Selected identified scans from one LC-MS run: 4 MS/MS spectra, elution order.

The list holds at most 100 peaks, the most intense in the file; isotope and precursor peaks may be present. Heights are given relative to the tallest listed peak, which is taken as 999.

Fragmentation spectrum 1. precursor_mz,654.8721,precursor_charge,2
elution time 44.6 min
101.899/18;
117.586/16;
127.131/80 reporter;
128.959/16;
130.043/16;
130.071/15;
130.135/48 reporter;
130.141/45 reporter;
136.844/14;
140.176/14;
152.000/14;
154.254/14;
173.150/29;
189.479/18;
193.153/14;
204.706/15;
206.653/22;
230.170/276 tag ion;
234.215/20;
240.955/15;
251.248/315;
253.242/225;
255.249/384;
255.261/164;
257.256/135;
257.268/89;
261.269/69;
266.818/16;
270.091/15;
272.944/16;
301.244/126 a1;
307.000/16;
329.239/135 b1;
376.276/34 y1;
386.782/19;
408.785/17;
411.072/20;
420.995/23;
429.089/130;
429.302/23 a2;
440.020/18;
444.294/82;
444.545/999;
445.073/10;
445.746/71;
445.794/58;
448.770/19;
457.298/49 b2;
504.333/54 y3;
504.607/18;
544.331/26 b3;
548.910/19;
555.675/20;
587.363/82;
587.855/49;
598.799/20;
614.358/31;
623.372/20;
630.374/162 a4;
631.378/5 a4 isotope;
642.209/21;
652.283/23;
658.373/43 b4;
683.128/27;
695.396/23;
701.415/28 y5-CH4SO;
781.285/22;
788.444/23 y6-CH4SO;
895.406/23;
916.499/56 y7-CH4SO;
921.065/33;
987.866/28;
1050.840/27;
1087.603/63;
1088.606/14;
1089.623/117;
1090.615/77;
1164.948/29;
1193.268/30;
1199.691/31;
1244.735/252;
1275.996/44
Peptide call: [+229.1629]-VQSNM[+15.9949]GAK[+229.1629] (prob. 0.90)
Modified residues: a TMT 6/10/11-plex tag on the N-terminus, oxidation on M5 and a TMT 6/10/11-plex tag on K8; Formula: C49[13C]8H99N13[15N]2O17S; Measured neutral mass: 1307.730 Da

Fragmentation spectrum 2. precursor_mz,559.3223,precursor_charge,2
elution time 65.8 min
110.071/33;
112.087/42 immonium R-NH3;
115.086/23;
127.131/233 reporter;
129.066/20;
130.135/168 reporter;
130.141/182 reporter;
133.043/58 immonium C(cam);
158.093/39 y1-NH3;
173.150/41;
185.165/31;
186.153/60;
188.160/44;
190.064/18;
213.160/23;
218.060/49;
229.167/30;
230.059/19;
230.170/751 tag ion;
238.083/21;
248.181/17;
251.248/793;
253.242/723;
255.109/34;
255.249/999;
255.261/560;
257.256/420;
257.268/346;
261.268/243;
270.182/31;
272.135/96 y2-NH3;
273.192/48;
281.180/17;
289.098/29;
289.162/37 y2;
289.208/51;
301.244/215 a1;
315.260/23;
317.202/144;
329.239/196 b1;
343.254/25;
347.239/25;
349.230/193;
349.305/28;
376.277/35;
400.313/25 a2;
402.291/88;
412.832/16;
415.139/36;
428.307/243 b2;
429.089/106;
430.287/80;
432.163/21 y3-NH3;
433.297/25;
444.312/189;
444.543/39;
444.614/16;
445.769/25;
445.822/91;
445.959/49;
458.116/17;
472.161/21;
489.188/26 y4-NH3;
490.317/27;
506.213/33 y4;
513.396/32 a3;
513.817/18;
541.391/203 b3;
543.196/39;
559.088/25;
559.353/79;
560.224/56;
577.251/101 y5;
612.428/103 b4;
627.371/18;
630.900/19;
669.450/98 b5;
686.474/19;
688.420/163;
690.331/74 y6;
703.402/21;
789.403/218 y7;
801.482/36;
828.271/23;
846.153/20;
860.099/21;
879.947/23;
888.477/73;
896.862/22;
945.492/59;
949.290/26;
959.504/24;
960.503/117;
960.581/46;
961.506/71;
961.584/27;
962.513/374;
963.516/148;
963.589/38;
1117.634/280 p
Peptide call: [+229.1629]-VVIAGC[+57.0215]NR (prob. 0.99)
Modified residues: a TMT 6/10/11-plex tag on the N-terminus and carbamidomethylation on C6; Formula: C44[13C]4H85N14[15N]O13S; Measured neutral mass: 1116.630 Da

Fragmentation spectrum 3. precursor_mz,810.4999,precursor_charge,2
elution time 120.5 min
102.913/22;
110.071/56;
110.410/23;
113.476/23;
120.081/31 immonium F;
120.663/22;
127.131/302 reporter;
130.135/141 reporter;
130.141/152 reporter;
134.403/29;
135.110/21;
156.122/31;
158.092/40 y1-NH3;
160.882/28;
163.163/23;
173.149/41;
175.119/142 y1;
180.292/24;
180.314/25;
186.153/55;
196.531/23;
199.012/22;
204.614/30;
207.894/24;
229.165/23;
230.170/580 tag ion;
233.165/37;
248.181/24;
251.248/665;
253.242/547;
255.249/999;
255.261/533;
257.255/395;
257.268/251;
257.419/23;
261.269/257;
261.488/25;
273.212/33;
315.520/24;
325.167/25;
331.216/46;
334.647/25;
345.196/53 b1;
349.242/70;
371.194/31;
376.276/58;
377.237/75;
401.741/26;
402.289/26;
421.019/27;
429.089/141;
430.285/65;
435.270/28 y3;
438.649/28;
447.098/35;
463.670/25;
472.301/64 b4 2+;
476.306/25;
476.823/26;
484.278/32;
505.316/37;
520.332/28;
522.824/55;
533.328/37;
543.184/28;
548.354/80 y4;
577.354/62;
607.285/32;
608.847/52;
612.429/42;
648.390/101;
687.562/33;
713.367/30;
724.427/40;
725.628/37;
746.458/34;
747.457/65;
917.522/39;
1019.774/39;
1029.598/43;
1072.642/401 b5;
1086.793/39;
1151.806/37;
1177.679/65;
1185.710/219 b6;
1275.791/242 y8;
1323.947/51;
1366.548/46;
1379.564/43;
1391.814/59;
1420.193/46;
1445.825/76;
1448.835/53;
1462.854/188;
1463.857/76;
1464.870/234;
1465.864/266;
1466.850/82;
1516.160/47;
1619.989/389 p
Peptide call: [+229.1629]-DK[+229.1629]LQELFIR (prob. 0.90)
Modified residues: a TMT 6/10/11-plex tag on the N-terminus and a TMT 6/10/11-plex tag on K2; Formula: C69[13C]8H128N16[15N]2O19; Measured neutral mass: 1618.985 Da
Probable second peptide in the scan: [+229.1629]-FVTAVQQIEK[+229.1629], charge 2, m/z 810.99; its peaks: y1 376.276, b2 476.306, y2 505.316, b3 577.354, b4 648.390, y4 746.458, b5 747.457

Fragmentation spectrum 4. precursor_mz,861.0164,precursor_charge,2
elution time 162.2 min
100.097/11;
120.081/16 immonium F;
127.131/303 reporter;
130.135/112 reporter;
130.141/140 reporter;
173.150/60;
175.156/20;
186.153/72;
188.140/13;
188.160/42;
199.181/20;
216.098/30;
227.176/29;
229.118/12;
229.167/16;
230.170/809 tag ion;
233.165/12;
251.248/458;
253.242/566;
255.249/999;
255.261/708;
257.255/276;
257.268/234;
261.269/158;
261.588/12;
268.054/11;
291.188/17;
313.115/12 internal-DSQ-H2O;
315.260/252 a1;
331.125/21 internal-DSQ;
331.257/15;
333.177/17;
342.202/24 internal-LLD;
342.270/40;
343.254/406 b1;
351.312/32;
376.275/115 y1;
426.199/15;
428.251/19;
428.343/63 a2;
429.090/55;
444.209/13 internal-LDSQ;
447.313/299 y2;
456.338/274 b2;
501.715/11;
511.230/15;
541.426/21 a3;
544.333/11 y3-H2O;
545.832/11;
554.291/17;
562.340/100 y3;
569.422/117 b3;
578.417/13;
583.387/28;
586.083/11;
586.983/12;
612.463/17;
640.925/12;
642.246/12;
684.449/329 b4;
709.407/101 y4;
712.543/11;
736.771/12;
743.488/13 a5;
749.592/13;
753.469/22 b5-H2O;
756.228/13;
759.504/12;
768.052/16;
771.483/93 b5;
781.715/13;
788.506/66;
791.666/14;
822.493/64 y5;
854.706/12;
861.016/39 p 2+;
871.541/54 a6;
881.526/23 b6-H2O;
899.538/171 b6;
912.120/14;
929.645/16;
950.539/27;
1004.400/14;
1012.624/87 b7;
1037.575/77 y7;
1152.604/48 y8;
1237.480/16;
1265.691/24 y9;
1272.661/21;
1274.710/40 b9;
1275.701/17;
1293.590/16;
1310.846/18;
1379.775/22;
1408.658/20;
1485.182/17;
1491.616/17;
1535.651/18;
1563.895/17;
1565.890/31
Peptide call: [+229.1629]-LLLDSQLFDAK[+229.1629] (prob. 0.99)
Modified residues: a TMT 6/10/11-plex tag on the N-terminus and a TMT 6/10/11-plex tag on K11; Formula: C74[13C]8H135N15[15N]2O22; Measured neutral mass: 1720.018 Da

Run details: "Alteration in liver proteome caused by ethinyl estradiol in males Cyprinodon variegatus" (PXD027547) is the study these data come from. The sample derives from Cyprinodon variegatus. Sample conditions: run type: fraction series; material: liver; sex: male; TMT mix: 5 ethinyl estradiol 100 ng/L pools and 5 solvent control (DMSO) pools; time: 7 days exposure. The protein sample was treated with trypsin for digestion. The mass spectrometer used for acquisition was LTQ Orbitrap Elite.